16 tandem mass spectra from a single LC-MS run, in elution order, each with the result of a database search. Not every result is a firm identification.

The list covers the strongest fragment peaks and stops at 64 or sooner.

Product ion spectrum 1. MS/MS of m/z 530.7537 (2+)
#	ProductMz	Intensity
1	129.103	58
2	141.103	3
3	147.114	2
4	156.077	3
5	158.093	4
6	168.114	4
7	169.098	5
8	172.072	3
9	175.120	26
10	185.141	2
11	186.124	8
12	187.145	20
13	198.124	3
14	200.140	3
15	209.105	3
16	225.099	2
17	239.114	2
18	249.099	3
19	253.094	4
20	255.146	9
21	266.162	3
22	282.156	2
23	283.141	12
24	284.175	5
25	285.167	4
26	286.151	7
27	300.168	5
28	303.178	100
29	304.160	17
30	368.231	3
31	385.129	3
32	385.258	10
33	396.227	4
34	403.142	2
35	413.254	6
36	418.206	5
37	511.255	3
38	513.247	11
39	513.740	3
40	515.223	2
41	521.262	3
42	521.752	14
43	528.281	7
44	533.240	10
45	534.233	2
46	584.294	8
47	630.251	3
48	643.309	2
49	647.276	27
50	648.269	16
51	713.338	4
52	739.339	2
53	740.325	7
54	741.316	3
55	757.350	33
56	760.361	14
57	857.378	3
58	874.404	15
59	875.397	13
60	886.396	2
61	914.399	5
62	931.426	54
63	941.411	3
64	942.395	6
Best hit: KGNIDNDQR with an M+1 precursor
Certainty: 0.90
Molecular formula: C41H70N16O17 | From protein: Anaphylatoxin-like domain-containing protein (LOC127354389, A0A8C4HNA4)
Marked peaks: 158.093 y1-NH3, 168.114 b2-H2O, 169.098 b2-NH3, 172.072 int(GN), 175.120 y1, 186.124 b2, 198.124 b4-H2O²⁺, 282.156 b3-H2O, 283.141 b3-NH3, 285.167 y2-H2O, 286.151 y2-NH3, 300.168 b3, 303.178 y2, 385.258 a4, 396.227 b4-NH3, 413.254 b4, 418.206 y3, 511.255 b5-NH3, 515.223 y4-NH3, 521.262 prec-H2O²⁺, 521.752 prec-NH3²⁺, 528.281 b5, 630.251 y5-NH3, 647.276 y5, 739.339 b7-H2O, 740.325 b7-NH3, 757.350 b7, 760.361 y6, 857.378 y7-NH3, 874.404 y7, 914.399 y8-NH3, 931.426 y8

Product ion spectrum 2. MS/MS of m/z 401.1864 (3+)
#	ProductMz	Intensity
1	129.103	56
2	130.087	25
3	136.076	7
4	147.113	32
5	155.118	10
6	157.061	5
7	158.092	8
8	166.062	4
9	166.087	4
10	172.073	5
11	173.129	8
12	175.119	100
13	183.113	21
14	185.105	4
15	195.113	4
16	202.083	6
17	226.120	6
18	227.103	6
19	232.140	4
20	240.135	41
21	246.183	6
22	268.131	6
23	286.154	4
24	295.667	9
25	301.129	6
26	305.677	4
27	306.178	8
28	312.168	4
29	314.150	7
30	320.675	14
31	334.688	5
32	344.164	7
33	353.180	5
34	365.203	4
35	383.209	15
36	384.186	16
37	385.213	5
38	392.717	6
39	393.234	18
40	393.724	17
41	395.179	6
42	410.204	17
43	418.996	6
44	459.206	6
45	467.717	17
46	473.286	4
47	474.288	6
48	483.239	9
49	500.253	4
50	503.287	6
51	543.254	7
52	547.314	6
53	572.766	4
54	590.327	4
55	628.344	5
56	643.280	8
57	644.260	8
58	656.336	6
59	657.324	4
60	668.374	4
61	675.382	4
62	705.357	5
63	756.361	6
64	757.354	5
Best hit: GN[Ammonia-loss]IDNDDRTAK
Certainty: 0.55
Marked peaks: 129.103 y1-H2O, 130.087 y1-NH3, 147.113 y1, 240.135 a3, 268.131 b3, 295.667 y5²⁺, 353.180 y6²⁺, 395.179 prec-H2O³⁺, 410.204 y7²⁺, 459.206 y8-NH3²⁺, 467.717 y8²⁺, 572.766 y10²⁺, 590.327 y5, 705.357 y6

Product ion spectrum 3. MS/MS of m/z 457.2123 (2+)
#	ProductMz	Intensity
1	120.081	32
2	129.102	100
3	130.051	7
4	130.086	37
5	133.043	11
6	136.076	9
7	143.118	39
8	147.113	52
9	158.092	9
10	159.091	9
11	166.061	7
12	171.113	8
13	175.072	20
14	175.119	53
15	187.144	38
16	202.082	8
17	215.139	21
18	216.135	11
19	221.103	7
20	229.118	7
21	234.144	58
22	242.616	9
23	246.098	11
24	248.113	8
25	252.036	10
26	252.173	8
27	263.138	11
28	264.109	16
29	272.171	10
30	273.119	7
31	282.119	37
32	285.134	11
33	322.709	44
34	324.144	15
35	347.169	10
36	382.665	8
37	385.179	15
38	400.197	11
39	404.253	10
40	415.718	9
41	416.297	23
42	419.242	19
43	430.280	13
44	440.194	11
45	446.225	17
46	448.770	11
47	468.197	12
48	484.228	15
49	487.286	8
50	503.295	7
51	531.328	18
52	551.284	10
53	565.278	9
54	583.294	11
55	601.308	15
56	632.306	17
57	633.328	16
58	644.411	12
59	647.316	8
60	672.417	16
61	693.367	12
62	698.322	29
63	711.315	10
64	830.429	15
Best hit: GSHWPDSK
Certainty: 0.99
Molecular formula: C40H56N12O13 | Mass error: +1.2 ppm | From protein: Complement component c3b, tandem duplicate 1 (LOC127354096, A0A8C4GSL5)
Marked peaks: 129.102 y1-H2O, 130.086 y1-NH3, 147.113 y1, 159.091 imm. W, 216.135 y2-H2O, 234.144 y2, 264.109 b3-H2O, 282.119 b3, 385.179 y6²⁺, 446.225 y4, 468.197 b4, 632.306 y5

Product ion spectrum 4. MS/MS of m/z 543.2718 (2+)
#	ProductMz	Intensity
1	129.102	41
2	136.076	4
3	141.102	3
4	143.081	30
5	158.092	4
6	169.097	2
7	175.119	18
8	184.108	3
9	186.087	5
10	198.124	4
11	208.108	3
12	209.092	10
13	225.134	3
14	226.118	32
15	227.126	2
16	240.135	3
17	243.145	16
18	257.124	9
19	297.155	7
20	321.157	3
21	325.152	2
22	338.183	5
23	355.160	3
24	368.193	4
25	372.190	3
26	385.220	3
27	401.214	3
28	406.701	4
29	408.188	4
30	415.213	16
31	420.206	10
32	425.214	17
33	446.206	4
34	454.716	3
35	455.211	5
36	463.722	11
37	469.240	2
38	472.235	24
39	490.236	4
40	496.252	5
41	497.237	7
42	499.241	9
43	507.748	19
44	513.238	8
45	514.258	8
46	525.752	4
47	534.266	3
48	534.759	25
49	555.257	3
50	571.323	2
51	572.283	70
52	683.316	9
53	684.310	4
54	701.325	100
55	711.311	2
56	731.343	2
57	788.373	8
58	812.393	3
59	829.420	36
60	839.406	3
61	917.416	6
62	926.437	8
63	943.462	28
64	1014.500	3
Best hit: AANKEFSYR
Certainty: 0.99
Molecular formula: C48H72N14O15 | Mass error: -1.0 ppm | From protein: Thyroxine-binding globulin (LOC127375470, A0A8P4KNY5)
Marked peaks: 136.076 imm. Y, 143.081 b2, 158.092 y1-NH3, 175.119 y1, 184.108 b4-H2O²⁺, 186.087 int(AN), 243.145 int(NK), 257.124 b3, 321.157 y2-NH3, 338.183 y2, 368.193 b4-NH3, 372.190 int(NKE), 385.220 b4, 406.701 y6-NH3²⁺, 408.188 y3-NH3, 415.213 y6²⁺, 425.214 y3, 463.722 y7-NH3²⁺, 472.235 y7²⁺, 496.252 b5-H2O, 497.237 b5-NH3, 499.241 y8-NH3²⁺, 507.748 y8²⁺, 514.258 b5, 534.266 prec-H2O²⁺, 534.759 prec-NH3²⁺, 555.257 y4-NH3, 572.283 y4, 683.316 y5-H2O, 701.325 y5, 731.343 b7-NH3, 812.393 y6-NH3, 829.420 y6, 926.437 y7-NH3, 943.462 y7, 1014.500 y8

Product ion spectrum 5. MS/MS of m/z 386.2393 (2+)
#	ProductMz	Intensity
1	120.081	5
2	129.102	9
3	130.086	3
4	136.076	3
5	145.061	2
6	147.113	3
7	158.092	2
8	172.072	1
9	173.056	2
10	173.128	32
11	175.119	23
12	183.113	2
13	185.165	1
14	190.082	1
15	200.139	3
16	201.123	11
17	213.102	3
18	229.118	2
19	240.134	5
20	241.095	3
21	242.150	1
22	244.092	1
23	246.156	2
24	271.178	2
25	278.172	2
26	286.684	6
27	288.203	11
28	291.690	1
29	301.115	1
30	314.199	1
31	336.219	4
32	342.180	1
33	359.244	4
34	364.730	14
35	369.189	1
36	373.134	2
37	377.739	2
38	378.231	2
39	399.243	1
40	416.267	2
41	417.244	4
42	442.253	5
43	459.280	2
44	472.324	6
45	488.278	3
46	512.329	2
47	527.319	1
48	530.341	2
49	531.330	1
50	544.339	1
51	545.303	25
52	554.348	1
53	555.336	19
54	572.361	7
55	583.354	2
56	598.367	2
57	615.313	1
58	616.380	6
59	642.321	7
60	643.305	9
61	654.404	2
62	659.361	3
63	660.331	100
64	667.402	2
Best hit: VEALALR
Certainty: 0.40
Close rivals: QVAQVVK 0.25
Marked peaks, taking the likeliest candidate: 158.092 y1-NH3, 175.119 y1, 201.123 a2, 229.118 b2, 271.178 y2-NH3, 288.203 y2, 359.244 y3, 472.324 y4

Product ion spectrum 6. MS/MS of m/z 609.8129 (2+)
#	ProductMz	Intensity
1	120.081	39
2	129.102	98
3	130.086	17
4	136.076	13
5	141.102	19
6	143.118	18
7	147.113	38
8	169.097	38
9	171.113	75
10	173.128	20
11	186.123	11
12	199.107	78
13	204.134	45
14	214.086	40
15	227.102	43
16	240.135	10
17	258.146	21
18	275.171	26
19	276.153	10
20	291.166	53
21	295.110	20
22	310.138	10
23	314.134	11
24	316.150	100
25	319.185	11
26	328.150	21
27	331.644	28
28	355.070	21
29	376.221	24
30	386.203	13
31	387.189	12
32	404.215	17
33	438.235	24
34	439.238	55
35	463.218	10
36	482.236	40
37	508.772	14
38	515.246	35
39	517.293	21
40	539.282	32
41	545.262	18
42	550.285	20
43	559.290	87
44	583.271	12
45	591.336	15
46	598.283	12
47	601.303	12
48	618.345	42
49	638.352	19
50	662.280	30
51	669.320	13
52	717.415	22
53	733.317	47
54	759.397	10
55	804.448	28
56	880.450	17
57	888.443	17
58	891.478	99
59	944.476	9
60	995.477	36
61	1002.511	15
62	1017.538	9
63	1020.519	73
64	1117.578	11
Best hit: TPESSVTLQ[Deamidated]QK
Certainty: 0.55
Close rivals: TPESSVTLQQ[Deamidated]K 0.40
From protein: Lipocalin (LIPO, E6ZIH5)
Marked peaks, taking the likeliest candidate: 129.102 y1-H2O, 130.086 y1-NH3, 147.113 y1, 171.113 a2, 199.107 b2, 258.146 y2-NH3, 275.171 y2, 310.138 b3-H2O, 314.134 int(PES), 328.150 b3, 386.203 y3-H2O, 387.189 y3-NH3, 404.215 y3, 517.293 y4, 550.285 y10-H2O²⁺, 559.290 y10²⁺, 583.271 b6-H2O, 601.303 prec-NH3²⁺, 618.345 y5, 717.415 y6, 804.448 y7, 891.478 y8, 1002.511 y9-H2O, 1020.519 y9, 1117.578 y10

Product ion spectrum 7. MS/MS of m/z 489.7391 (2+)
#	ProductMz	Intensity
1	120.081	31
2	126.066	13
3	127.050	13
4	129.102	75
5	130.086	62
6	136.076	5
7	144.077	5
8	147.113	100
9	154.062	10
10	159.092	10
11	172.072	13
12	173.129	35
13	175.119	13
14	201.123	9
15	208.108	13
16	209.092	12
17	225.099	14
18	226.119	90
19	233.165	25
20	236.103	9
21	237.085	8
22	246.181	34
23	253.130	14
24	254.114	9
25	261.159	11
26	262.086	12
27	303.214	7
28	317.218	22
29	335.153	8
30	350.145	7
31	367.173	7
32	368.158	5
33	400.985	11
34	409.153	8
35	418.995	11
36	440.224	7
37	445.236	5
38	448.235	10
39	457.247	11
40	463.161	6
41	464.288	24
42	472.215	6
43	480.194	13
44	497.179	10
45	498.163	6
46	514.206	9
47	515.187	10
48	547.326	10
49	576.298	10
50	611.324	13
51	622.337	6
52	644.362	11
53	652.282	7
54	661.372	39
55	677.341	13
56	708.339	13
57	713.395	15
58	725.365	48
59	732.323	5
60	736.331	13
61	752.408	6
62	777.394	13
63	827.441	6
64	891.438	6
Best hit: NGVN[Ammonia-loss]M[Oxidation]FAVK
Certainty: 0.25
Close rivals: N[Ammonia-loss]GVNM[Oxidation]FAVK 0.15
Marked peaks, taking the likeliest candidate: 120.081 imm. F, 129.102 y1-H2O, 130.086 y1-NH3, 144.077 a2, 147.113 y1, 154.062 b2-H2O, 172.072 b2, 246.181 y2, 253.130 b3-H2O, 254.114 b3-NH3, 317.218 y3, 350.145 b4-H2O, 368.158 b4, 464.288 y4, 497.179 b5-H2O, 498.163 b5-NH3, 515.187 b5, 547.326 y5-CH4SO, 611.324 y5, 708.339 y6

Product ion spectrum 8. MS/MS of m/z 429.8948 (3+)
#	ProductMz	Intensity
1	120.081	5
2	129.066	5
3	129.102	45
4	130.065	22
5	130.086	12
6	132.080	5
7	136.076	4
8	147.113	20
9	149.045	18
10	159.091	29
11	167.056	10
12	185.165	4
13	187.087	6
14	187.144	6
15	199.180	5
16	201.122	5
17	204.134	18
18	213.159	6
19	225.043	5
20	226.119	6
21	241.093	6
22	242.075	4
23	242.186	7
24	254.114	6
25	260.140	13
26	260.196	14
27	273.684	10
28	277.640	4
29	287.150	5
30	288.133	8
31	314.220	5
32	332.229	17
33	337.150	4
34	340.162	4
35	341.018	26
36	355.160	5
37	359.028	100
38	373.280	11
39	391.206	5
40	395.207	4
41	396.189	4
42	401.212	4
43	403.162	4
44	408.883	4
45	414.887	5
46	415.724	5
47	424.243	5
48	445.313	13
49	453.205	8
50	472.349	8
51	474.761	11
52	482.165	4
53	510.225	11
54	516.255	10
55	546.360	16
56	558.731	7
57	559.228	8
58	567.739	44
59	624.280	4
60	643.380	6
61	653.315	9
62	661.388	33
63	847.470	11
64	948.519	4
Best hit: NS[Dehydrated]GVTWDTLKGK
Certainty: 0.80
Marked peaks: 129.102 y1-H2O, 130.086 y1-NH3, 147.113 y1, 159.091 imm. W, 204.134 y2, 226.119 int(S[Dehydrated]GV), 241.093 b3, 273.684 y5²⁺, 314.220 y3-H2O, 332.229 y3, 340.162 b4, 403.162 int(TWD), 415.724 y7-NH3²⁺, 445.313 y4, 474.761 y8²⁺, 546.360 y5, 643.380 y6-H2O, 661.388 y6, 847.470 y7, 948.519 y8

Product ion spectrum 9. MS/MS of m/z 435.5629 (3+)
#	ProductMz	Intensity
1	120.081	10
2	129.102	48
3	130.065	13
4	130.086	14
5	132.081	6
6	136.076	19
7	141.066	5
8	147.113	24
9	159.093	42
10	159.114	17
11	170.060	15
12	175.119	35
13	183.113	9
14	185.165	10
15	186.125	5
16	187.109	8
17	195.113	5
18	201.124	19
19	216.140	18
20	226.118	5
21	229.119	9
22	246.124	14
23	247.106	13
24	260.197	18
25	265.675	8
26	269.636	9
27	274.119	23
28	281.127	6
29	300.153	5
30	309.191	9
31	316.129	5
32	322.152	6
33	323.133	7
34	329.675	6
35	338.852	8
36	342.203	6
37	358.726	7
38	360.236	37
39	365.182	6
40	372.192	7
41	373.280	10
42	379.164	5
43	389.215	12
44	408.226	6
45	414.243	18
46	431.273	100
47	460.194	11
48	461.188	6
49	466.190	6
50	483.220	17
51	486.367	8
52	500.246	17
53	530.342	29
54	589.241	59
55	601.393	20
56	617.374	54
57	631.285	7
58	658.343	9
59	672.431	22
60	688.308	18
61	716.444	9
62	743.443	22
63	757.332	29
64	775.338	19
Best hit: QYWE[Dehydrated]VSVAGKR
Certainty: 0.90
Molecular formula: C60H89N17O16 | Mass error: -0.3 ppm | From protein: B30.2/SPRY domain-containing protein (si:ch211-14a17.10, A0A8P4GA14)
Marked peaks: 136.076 imm. Y, 159.093 imm. W, 159.114 int(VS-CO), 175.119 y1, 186.125 int(GK), 187.109 int(VS), 216.140 y4²⁺, 265.675 y5²⁺, 274.119 b2-H2O, 309.191 y6²⁺, 358.726 y7²⁺, 360.236 y3, 414.243 y8²⁺, 431.273 y4, 460.194 b3-H2O, 530.342 y5, 589.241 b4, 617.374 y6, 688.308 b5, 716.444 y7, 757.332 b6-H2O, 775.338 b6

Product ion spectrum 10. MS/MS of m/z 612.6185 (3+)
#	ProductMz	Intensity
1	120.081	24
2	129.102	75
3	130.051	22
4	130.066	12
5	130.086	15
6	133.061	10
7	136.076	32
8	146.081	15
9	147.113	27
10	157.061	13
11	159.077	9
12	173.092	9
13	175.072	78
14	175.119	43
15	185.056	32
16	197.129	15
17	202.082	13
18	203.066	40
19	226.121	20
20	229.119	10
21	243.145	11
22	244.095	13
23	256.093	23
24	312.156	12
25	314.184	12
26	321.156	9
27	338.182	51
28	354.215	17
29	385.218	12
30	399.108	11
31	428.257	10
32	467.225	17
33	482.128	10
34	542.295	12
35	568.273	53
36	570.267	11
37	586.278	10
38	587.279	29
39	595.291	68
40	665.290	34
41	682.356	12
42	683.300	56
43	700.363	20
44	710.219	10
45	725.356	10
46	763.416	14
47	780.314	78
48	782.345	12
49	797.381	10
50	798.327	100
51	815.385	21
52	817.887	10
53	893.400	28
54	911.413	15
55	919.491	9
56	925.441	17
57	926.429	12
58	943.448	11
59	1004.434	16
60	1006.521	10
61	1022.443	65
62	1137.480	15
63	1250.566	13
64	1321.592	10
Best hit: DSANKALDQLD[Dehydrated]DTEYR
Certainty: 0.70
Close rivals: DSANKALDQLDD[Dehydrated]TEYR 0.05; DSANKALD[Dehydrated]QLDDTEYR 0.05
From protein: Apolipoprotein A-I (LOC127362115, A0A8P4GDQ8)
Marked peaks, taking the likeliest candidate: 136.076 imm. Y, 159.077 int(SA), 175.072 a2, 175.119 y1, 185.056 b2-H2O, 203.066 b2, 229.119 int(LD), 243.145 int(NK), 244.095 int(DQ), 256.093 b3-H2O, 314.184 int(ANK), 321.156 y2-NH3, 338.182 y2, 385.218 int(ANKA), 467.225 y3, 568.273 y4, 587.279 b6, 665.290 y5-H2O, 682.356 b7-H2O, 683.300 y5, 700.363 b7, 780.314 y6, 797.381 b8-H2O, 815.385 b8, 893.400 y7, 925.441 b9-H2O, 926.429 b9-NH3, 943.448 b9, 1004.434 y8-NH3, 1250.566 b12-H2O

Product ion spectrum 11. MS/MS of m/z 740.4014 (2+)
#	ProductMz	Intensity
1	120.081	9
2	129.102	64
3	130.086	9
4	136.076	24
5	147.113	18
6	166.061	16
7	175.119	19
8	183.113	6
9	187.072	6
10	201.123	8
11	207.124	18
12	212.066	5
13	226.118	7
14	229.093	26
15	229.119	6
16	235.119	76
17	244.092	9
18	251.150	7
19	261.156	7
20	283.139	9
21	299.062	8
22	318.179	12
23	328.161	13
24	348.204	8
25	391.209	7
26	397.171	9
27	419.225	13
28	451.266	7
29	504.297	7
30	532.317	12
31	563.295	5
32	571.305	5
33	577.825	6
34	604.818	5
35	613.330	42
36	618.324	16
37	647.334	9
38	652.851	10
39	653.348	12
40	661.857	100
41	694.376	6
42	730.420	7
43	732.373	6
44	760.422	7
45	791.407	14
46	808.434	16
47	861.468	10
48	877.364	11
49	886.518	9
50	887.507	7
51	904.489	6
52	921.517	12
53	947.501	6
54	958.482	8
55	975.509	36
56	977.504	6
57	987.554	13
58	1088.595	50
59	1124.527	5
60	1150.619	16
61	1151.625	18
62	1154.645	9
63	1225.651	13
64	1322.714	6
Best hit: GVPHLNTLDLTGNK with an M+1 precursor
Certainty: 0.99
Molecular formula: C64H107N19O21 | From protein: LRRCT domain-containing protein (LOC127367924, A0A8C4H426)
Marked peaks: 129.102 a2, 130.086 y1-NH3, 147.113 y1, 201.123 int(LD-CO), 207.124 int(PH-CO), 229.119 int(LD), 235.119 int(PH), 251.150 int(HL), 261.156 y2, 318.179 y3, 348.204 int(PHL), 391.209 b4, 419.225 y4, 504.297 b5, 532.317 y5, 563.295 int(PHLNT), 604.818 y11-NH3²⁺, 613.330 y11²⁺, 647.334 y6, 652.851 y12-H2O²⁺, 653.348 y12-NH3²⁺, 661.857 y12²⁺, 760.422 y7, 861.468 y8, 947.501 b9, 958.482 y9-NH3, 975.509 y9, 1088.595 y10, 1225.651 y11, 1322.714 y12

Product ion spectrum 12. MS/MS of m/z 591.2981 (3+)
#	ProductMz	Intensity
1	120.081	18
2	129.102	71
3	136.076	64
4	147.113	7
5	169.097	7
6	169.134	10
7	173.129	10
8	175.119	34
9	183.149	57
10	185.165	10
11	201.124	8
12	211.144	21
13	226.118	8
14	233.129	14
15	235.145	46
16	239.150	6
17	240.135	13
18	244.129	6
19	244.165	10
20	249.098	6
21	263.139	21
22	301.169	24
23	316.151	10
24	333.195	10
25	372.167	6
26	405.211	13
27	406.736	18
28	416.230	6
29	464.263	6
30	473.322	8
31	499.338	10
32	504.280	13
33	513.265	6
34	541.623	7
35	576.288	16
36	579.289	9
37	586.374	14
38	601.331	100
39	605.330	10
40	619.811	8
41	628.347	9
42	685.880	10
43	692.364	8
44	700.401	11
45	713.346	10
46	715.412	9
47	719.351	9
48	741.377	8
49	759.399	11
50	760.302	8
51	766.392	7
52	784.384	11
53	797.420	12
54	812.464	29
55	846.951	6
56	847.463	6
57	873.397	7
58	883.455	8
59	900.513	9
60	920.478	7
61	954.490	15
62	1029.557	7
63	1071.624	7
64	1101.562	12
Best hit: FSHWSDLSPESPKVR
Certainty: 0.99
Molecular formula: C80H118N22O24 | Mass error: +2.0 ppm | From protein: Globin domain-containing protein (LOC127357144, A0A8P4KH56)
Marked peaks: 120.081 imm. F, 175.119 y1, 372.167 b3, 406.736 y7²⁺, 499.338 y4, 513.265 y13³⁺, 586.374 y5, 715.412 y6, 760.302 b6, 812.464 y7, 873.397 b7

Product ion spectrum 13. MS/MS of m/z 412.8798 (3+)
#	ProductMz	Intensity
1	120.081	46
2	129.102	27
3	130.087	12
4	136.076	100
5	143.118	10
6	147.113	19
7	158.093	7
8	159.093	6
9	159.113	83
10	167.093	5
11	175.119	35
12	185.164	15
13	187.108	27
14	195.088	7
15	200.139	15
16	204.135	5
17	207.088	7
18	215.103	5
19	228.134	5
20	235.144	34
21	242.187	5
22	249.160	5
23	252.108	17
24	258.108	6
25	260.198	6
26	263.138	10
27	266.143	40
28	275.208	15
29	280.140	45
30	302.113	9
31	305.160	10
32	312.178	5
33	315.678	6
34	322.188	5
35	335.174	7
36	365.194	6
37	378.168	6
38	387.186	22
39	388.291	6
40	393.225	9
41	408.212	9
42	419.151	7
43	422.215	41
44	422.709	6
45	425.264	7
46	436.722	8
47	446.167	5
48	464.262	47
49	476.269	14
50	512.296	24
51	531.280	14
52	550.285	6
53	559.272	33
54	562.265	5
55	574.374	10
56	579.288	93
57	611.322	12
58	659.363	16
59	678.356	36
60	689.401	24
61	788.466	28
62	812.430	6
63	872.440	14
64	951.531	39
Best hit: HNIGHVDAAFR
Certainty: 0.99
Molecular formula: C54H81N19O15 | Mass error: +1.3 ppm
Marked peaks: 120.081 imm. F, 158.093 y1-NH3, 167.093 int(GH-CO), 175.119 y1, 187.108 int(VD-CO), 195.088 int(GH), 200.139 int(NI-CO), 215.103 int(VD), 228.134 int(NI), 252.108 b2, 258.108 int(DAA), 280.140 b5²⁺, 305.160 y2-NH3, 322.188 y2, 365.194 b3, 387.186 b7²⁺, 393.225 y3, 408.212 y7²⁺, 422.215 b4, 422.709 b8²⁺, 436.722 y8²⁺, 464.262 y4, 531.280 a5, 550.285 y10²⁺, 559.272 b5, 562.265 y5-NH3, 579.288 y5, 678.356 y6, 872.440 y8

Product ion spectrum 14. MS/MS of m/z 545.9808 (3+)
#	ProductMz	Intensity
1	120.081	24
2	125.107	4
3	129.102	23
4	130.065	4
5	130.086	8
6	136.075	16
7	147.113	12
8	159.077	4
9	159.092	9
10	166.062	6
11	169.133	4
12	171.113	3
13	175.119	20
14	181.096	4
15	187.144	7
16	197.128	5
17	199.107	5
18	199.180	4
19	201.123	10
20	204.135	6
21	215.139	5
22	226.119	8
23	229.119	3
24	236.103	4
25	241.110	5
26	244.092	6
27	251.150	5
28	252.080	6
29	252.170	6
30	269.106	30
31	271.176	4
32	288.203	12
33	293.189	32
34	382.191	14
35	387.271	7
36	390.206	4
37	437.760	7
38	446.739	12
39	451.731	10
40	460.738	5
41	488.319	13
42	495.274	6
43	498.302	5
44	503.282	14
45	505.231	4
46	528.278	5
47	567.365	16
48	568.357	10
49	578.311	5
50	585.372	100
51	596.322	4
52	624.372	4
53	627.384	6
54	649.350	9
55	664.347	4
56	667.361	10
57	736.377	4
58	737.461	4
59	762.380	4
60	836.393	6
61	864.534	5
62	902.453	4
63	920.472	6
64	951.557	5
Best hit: not identified

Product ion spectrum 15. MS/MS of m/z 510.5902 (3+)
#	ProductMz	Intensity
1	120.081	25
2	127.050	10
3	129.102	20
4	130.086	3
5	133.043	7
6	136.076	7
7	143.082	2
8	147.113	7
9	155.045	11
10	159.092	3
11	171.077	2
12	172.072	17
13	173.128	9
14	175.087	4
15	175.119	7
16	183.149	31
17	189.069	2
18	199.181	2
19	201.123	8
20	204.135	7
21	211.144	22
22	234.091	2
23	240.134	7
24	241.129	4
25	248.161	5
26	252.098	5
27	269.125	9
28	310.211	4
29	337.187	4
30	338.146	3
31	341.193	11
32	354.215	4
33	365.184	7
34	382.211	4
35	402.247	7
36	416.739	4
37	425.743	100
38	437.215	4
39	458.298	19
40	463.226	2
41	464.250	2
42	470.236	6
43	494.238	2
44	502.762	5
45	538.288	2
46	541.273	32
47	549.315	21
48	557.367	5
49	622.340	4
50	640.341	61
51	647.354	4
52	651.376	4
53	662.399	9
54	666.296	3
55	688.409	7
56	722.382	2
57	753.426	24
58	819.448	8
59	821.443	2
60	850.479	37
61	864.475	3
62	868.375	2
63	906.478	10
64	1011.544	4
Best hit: C[Carbamidomethyl]TEKFW[Oxidation]IFNLR
Certainty: 0.40
Marked peaks: 120.081 imm. F, 133.043 a1, 159.092 imm. W, 175.119 y1, 234.091 a2, 402.247 y3, 549.315 y4, 662.399 y5, 666.296 b5, 864.475 y6, 868.375 b6, 1011.544 y7

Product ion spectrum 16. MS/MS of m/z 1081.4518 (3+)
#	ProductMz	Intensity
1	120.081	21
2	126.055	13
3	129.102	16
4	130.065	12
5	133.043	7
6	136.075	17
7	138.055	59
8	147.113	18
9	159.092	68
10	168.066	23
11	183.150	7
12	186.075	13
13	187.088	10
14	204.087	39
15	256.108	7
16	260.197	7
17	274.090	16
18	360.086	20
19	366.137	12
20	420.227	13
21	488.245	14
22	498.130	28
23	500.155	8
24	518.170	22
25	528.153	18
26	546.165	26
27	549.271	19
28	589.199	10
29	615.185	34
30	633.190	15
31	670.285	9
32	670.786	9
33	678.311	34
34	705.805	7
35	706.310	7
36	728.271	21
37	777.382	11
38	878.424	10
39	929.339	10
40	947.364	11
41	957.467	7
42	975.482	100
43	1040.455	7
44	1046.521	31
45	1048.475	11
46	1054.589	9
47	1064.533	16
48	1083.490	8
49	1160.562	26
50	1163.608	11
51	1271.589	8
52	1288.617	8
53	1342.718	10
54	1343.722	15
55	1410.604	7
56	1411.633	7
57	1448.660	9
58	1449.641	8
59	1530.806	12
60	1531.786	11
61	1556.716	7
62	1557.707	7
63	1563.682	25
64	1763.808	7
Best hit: unidentified

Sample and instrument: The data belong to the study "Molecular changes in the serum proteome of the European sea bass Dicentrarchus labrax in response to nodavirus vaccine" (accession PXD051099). Derived from Dicentrarchus labrax. Serum proteins run briefly into SDS-PAGE, excised as a single band, trypsin digested; peptides separated by reverse-phase nanoLC (Vanquish Neo) and analysed label-free on an Orbitrap Exploris 480. Sample details: material: blood serum. The protease here was trypsin. The spectra were recorded on Orbitrap Exploris 480.